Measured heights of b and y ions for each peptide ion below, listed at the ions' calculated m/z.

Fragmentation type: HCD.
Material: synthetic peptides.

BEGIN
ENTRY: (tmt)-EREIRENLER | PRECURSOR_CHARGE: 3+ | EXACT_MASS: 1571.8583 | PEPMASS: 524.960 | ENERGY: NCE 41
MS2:
175.119 Th, 100 y1
258.161 Th, 6 b2 2+
304.162 Th, 11 y2
322.682 Th, 4 b3 2+
359.213 Th, 8 b1
408.720 Th, 3 y6 2+
417.246 Th, 5 y3
457.274 Th, 4 b5 2+
465.262 Th, 48 y7 2+
515.314 Th, 8 b2
521.796 Th, 4 b6 2+
529.783 Th, 4 y8 2+
531.289 Th, 11 y4
578.817 Th, 5 b7 2+
607.834 Th, 4 y9 2+
635.359 Th, 3 b8 2+
644.357 Th, 9 b3
660.331 Th, 17 y5
699.881 Th, 24 b9 2+
END

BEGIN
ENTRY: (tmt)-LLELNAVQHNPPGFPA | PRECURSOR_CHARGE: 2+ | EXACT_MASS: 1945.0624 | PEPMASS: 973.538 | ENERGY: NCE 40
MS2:
187.108 Th, 82 y2
334.176 Th, 12 y3
343.254 Th, 61 b1
391.198 Th, 2 y4
456.338 Th, 48 b2
488.250 Th, 21 y5
585.303 Th, 60 y6
585.381 Th, 92 b3
624.369 Th, 3 b9 2+
698.465 Th, 57 b4
812.508 Th, 100 b5
883.545 Th, 98 b6
982.613 Th, 48 b7
1110.672 Th, 25 b8
1247.731 Th, 2 b9
END

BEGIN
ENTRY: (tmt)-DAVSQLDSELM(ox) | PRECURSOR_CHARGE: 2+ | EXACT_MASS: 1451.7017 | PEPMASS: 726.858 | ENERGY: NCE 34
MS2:
166.053 Th, 100 y1
279.137 Th, 62 y2
345.197 Th, 31 b1
416.234 Th, 27 b2
495.212 Th, 2 y4
515.303 Th, 51 b3
602.335 Th, 21 b4
730.393 Th, 54 b5
843.477 Th, 17 b6
958.504 Th, 29 b7
1045.536 Th, 11 b8
1174.579 Th, 18 b9
1287.663 Th, 2 b10
END

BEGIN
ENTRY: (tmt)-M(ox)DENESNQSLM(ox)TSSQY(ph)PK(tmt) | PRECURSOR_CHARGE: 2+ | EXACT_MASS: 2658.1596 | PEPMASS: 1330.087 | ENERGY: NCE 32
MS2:
376.276 Th, 9 y1
377.206 Th, 7 b1
473.328 Th, 100 y2
492.233 Th, 15 b2
621.275 Th, 10 b3
716.358 Th, 19 y3
735.318 Th, 5 b4
844.417 Th, 3 y4
864.361 Th, 11 b5
931.449 Th, 16 y5
951.393 Th, 5 b6
1018.481 Th, 19 y6
1065.436 Th, 8 b7
1119.528 Th, 14 y7
1193.494 Th, 11 b8
1379.648 Th, 2 y9
1393.610 Th, 10 b10
1466.680 Th, 6 y10
1540.646 Th, 3 b11
END

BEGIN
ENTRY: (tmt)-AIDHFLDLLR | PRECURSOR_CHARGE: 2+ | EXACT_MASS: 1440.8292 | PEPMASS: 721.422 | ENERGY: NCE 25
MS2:
175.119 Th, 22 y1
288.203 Th, 3 y2
301.207 Th, 18 b1
401.287 Th, 77 y3
414.291 Th, 12 b2
516.314 Th, 3 y4
521.282 Th, 10 b7 2+
529.318 Th, 100 b3
577.824 Th, 13 b8 2+
629.398 Th, 4 y5
634.366 Th, 9 b9 2+
666.377 Th, 5 b4
813.446 Th, 6 b5
913.525 Th, 64 y7
1028.552 Th, 8 y8
1041.557 Th, 36 b7
1141.636 Th, 4 y9
1154.641 Th, 3 b8
1267.725 Th, 6 b9
END

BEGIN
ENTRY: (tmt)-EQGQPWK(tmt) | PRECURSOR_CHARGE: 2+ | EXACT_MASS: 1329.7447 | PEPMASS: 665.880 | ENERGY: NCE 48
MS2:
359.213 Th, 100 b1
376.276 Th, 92 y1
487.271 Th, 50 b2
544.293 Th, 49 b3
562.355 Th, 28 y2
659.408 Th, 62 y3
672.351 Th, 41 b4
769.404 Th, 3 b5
787.466 Th, 1 y4
844.488 Th, 3 y5
972.546 Th, 1 y6
END

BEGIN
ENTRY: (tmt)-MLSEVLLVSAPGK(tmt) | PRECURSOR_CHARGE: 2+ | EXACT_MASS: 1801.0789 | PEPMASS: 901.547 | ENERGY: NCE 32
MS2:
361.211 Th, 20 b1
376.276 Th, 12 y1
433.297 Th, 3 y2
474.295 Th, 17 b2
530.350 Th, 100 y3
561.327 Th, 10 b3
601.387 Th, 26 y4
688.419 Th, 61 y5
690.369 Th, 32 b4
787.488 Th, 37 y6
789.438 Th, 42 b5
900.572 Th, 28 y7
902.522 Th, 52 b6
1013.656 Th, 24 y8
1015.606 Th, 49 b7
1112.724 Th, 10 y9
1114.674 Th, 40 b8
1201.706 Th, 15 b9
1241.767 Th, 4 y10
1272.744 Th, 5 b10
1328.799 Th, 9 y11
1441.883 Th, 6 y12
END

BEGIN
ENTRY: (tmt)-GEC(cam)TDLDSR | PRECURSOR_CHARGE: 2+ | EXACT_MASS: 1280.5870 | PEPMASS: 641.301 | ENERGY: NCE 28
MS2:
175.119 Th, 3 y1
262.151 Th, 100 y2
416.234 Th, 3 b2
490.262 Th, 19 y4
576.265 Th, 2 b3
605.289 Th, 1 y5
677.313 Th, 1 b4
792.340 Th, 24 b5
866.367 Th, 2 y7
905.424 Th, 3 b6
1020.451 Th, 68 b7
1107.483 Th, 2 b8
END

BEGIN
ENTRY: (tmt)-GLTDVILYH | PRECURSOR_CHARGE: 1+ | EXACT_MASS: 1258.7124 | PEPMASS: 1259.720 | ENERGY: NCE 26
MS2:
156.077 Th, 2 y1
319.140 Th, 2 y2
432.224 Th, 2 y3
501.323 Th, 2 b3
545.308 Th, 2 y4
616.350 Th, 22 b4
644.377 Th, 3 y5
715.419 Th, 26 b5
759.404 Th, 2 y6
828.503 Th, 60 b6
860.451 Th, 3 y7
941.587 Th, 94 b7
1104.650 Th, 100 b8
END

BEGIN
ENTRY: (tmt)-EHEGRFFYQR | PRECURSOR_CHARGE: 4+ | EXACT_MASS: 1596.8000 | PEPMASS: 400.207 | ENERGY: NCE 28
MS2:
175.119 Th, 10 y1
233.624 Th, 1 y3 2+
248.639 Th, 33 b2 2+
280.150 Th, 4 b5 3+
303.178 Th, 13 y2
313.161 Th, 10 b3 2+
329.173 Th, 1 b6 3+
341.672 Th, 1 b4 2+
359.213 Th, 37 b1
378.196 Th, 4 b7 3+
413.872 Th, 13 y9 3+
419.722 Th, 3 b5 2+
432.551 Th, 2 b8 3+
458.743 Th, 1 y6 2+
466.241 Th, 16 y3
475.237 Th, 3 b9 3+
487.254 Th, 66 y7 2+
493.256 Th, 3 b6 2+
496.272 Th, 19 b2
551.775 Th, 100 y8 2+
566.790 Th, 10 b7 2+
613.309 Th, 3 y4
620.305 Th, 3 y9 2+
648.322 Th, 4 b8 2+
760.378 Th, 3 y5
END

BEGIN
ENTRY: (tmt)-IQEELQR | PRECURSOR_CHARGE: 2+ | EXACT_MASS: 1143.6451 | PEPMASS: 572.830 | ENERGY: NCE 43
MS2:
175.119 Th, 100 y1
303.178 Th, 11 y2
343.254 Th, 50 b1
416.262 Th, 33 y3
471.313 Th, 43 b2
545.304 Th, 27 y4
600.355 Th, 60 b3
674.347 Th, 8 y5
729.398 Th, 98 b4
802.405 Th, 22 y6
842.482 Th, 16 b5
END